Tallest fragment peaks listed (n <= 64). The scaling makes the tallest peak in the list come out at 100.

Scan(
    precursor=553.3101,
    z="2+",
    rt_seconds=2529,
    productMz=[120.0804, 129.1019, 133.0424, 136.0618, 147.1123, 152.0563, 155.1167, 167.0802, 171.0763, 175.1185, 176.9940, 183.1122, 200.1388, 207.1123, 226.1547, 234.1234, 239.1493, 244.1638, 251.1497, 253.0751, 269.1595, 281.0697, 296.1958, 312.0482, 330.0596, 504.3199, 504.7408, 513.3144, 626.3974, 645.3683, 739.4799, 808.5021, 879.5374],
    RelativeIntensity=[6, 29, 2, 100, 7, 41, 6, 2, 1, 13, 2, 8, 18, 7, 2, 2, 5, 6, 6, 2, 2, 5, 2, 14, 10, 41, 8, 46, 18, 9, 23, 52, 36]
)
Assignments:
y7-H3PO4+	808.5021
y4+	513.3144
parent-H3PO4++	504.3199
y8-H3PO4+	879.5374
y6+	739.4799
y5+	626.3974
b2+	200.1388
y1+	175.1185
b2-NH3+	183.1122
b3-H3PO4+	269.1595
Possible identities:
#1 KAS[+79.9663]LLPLQR: confident, 99%
Share of listed intensity explained: 49%; Backbone bonds with an ion: 5 of 8; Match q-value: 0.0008; Taxon: Homo sapiens; Residues whose order the peaks leave open: K1-A2, P6-Q8

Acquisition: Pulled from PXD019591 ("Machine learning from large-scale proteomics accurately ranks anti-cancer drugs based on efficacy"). The specimen is from Homo sapiens. The sample: material: cancer cell line. Digestion: trypsin. Data acquired on Q Exactive Plus.